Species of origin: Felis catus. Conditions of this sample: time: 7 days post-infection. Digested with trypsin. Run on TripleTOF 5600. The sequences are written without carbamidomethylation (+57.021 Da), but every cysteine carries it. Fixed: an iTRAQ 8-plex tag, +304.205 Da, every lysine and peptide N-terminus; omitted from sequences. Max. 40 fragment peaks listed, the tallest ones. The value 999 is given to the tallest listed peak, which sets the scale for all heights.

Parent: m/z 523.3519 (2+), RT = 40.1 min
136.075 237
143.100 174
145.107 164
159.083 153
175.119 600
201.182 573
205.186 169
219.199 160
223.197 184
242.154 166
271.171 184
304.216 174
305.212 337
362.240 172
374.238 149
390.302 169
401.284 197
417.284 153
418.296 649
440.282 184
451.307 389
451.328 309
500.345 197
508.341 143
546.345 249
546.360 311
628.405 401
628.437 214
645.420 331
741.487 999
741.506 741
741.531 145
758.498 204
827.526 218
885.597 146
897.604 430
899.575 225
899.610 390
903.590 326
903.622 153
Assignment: LGAVLLR
Estimated probability: 0.50
Close rivals: LGAVILR (prob. 0.50)
Mass alone cannot separate the I and L versions.
Fragment ions for the leading candidate:
- b1, 418.30
- y1, 175.12
- y6, 628.41
- cleaved tag, 305.21
- b4, 645.42
- b3, 546.36
- b5, 758.50
- y3, 401.28
- y4, 500.35
- y2-NH3, 271.17
- a1, 390.30